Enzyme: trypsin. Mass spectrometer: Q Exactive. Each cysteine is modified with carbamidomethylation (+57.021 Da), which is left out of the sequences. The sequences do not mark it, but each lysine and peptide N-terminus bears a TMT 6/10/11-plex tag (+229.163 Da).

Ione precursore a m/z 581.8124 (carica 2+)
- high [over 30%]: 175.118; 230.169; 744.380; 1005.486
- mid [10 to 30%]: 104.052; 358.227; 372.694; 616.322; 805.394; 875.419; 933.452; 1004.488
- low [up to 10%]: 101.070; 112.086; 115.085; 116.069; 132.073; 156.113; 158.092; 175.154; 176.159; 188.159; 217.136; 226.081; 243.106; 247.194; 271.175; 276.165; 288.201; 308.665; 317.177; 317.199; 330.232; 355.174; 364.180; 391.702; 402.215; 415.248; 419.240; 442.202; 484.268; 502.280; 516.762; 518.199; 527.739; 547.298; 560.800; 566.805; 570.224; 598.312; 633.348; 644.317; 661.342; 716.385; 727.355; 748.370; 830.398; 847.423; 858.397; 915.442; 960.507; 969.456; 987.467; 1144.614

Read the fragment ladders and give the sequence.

Precursor m/z 581.8124 at 2+ works out to 1161.610 Da neutral mass.

Stepping through the y ions from the C-terminus, beginning from water plus a proton (19.018):
y1 175.118: +156.100 = R
y2 288.201: +113.083 = L/I
y3 419.240: +131.039 = M
y4 547.298: +128.058 = Q
y5 661.342: +114.044 = N
y6 748.370: +87.028 = S
y7 805.394: +57.024 = G
Final y -> MH+: 357.22 = Q with the terminal +229.16

We read the b series from the N-terminus, starting from a proton (1.007):
b1 358.227: +357.220 = Q with the terminal +229.16
b2 415.248: +57.021 = G
b3 502.280: +87.032 = S
b4 616.322: +114.042 = N
b5 744.380: +128.058 = Q
b6 875.419: +131.039 = M
Delta mass, final b ion to full peptide (MH+ minus water): 269.19 = maybe L/I + R; order not shown

Sequence matched: QGSNQMIR (theoretical mass 1161.613 Da). The steps do not tell L from I, so the letters chosen there are not shown by the ladders.

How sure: firm
Assigned peaks: imm(Q) 101.070; imm(M) 104.052; imm(R-NH3) 112.086; y1-NH3 158.092; y1 175.118; intact tag 230.169; internal NQ 243.106; y2-NH3 271.175; y2 288.201; a1 330.232; b1 358.227; y3-NH3 402.215; b2 415.248; y3 419.240; b3-H2O 484.268; b3 502.280; y4 547.298; b4-H2O 598.312; b4 616.322; y5-NH3 644.317; y5 661.342; a5 716.385; b5-NH3 727.355; b5 744.380; y6 748.370; y7 805.394; a6 847.423; b6-NH3 858.397; b6 875.419